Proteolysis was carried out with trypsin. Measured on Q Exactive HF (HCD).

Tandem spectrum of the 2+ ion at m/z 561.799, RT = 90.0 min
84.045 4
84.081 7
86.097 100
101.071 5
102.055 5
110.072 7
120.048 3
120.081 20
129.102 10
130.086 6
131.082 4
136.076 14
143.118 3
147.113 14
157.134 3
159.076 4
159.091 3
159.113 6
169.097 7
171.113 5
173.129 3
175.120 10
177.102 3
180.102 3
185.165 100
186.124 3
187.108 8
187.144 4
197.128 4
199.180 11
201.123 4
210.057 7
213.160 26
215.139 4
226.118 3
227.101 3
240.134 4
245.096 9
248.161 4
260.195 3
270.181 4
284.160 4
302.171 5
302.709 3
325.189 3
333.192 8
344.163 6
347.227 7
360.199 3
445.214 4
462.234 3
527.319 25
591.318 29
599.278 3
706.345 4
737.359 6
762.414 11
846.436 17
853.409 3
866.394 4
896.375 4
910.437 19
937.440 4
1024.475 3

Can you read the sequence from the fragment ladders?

The uncharged mass of the precursor at m/z 561.799 (2+) is 1121.583 Da.

y series, reading in from the C-terminus, initial value water plus a proton (19.018):
y1 147.113: +128.095 = K
y2 248.161: +101.048 = T
y3 347.227: +99.066 = V
y5 591.318: +244.091 = a gap that fits M(+15.99) + P (order open)
y6 706.345: +115.027 = D
y7 853.409: +147.064 = F
y8 910.437: +57.028 = G
From the final y ion to the whole peptide (MH+): 212.15 = a gap that fits L/I + V (order open)

From the N-terminus, the b series, with one proton (1.007) as its origin:
b2 213.160: +212.153 = a gap that fits L/I + V (order open)
b3 270.181: +57.021 = G

Reading, N- to C-terminus: {212.153}GFD{244.091}VTK (unresolved stretches are given as masses).

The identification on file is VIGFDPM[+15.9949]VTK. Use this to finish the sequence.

The gap of 212.153 is VI, calculated 212.152.
The gap of 244.091 is PM[+15.9949], calculated 244.088.
Peptide mass: 1121.579 Da (calculated).

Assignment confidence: near certain, 99%
Ion assignments:
y1 147.113
y2 248.161
y3 347.227
y5 591.318
y6 706.345
y7 853.409
y8 910.437
b2 213.160
b3 270.181
y1-H2O 129.102
y1-NH3 130.086
y5-CH4SO 527.319
y8-CH4SO 846.436
a2 185.165
int IG-CO 143.118
int IG 171.113
int VT-CO 173.129
int VT 201.123
int PM[+15.9949] 245.096
int PM[+15.9949]V 344.163
int PM[+15.9949]VT 445.214
Imm-K-NH3 84.081
Imm-L/I 86.097
Imm-F 120.081
Probable co-eluting peptide: VSAEGFAEWK, charge 2, m/z 562.28; its peaks: b2 187.108, y2 333.192, y3 462.234, y6 737.359, y8 937.440, y9 1024.475